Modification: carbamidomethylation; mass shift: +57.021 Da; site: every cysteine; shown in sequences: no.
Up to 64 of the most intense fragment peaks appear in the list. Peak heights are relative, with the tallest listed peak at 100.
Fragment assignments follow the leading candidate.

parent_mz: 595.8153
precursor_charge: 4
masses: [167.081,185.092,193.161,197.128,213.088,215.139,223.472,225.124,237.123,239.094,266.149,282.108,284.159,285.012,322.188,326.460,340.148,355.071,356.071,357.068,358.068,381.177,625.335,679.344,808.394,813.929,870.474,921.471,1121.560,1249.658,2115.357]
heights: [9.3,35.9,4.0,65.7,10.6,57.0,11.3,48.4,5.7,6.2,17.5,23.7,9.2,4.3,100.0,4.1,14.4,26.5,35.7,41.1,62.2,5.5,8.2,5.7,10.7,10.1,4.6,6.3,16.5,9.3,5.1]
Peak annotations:
- 322.188: y2 +FR
- 679.344: y5 +NKD
- 808.394: y6 +E
- 921.471: y7 +L
- 1121.560: y9 +EA
- 1249.658: y10 +K
- 625.335: y10++
- 813.929: y13++ +TYI
- 870.474: y14++ +L
- 225.124: b2-H2O
- 340.148: b3-H2O
- 215.139: a2
- 167.081: internal PS-H2O
- 185.092: internal PS
- 213.088: internal DP
- 266.149: internal PSV-H2O
- 284.159: internal PSV
Call: ELDPSVLTYIKEALENKDFR
Conf.: probable, 90%
Modified residues: none | Chemical formula: C107H170N26O35 | Share of listed intensity explained: 55% | Bond coverage: 8 of 19 | Protein match: Probable cytosol aminopeptidase (pepA, A0A060HHF3) | Position in protein: 35-54 | Organism: Nitrososphaera viennensis | Stretches of unproven order: E1-V6, T8-I10, E12-A13, N16-D18, F19-R20

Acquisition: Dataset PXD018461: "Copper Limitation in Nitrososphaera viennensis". Sample origin: Nitrososphaera viennensis EN76. The protein sample was treated with trypsin for digestion. The mass spectrometer used for acquisition was Q Exactive Plus. Fragment peaks have been charge-reduced to 1+ wherever their charge could be determined.